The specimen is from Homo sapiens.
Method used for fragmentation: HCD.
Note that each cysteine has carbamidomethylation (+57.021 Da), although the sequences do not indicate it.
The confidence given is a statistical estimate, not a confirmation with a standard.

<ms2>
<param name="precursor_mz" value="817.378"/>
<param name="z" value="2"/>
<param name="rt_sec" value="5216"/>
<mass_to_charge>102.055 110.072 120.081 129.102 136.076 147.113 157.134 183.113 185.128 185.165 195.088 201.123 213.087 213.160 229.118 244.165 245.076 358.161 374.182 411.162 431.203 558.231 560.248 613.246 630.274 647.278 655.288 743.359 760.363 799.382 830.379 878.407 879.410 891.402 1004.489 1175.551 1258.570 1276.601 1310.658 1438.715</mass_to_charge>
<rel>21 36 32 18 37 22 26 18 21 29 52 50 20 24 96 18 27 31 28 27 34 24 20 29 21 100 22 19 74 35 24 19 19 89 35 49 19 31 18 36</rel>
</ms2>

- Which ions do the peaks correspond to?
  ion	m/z
y3 +HFA	374.182
y4 +G	431.203
y5 +E	560.248
y6 +S	647.278
y7 +I	760.363
y8 +M	891.402
y9 +L	1004.489
y11 +GN	1175.551
y12 +T	1276.601
b2 +LD	229.118
b3 +E	358.161
b6 +TGN	630.274
b7 +L	743.359
b6-NH3	613.246
a2	201.123
internal GH	195.088
internal DE	245.076
internal SEGH	411.162
imm E	102.055
imm H	110.072
imm F	120.081

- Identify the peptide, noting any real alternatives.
    LDETGNLMISEGHFA - near certain, 99%

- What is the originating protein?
  Spectrin alpha chain, non-erythrocytic 1 (SPTAN1, Q13813), residues 102 to 116.

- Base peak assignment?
  The ion y6 accounts for m/z 647.278: the last 6 residues (SEGHFA), charge 1+.

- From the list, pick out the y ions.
  y3, y4, y5, y6, y7, y8, y9, y11 and y12.

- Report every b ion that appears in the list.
  b2, b3, b6 and b7.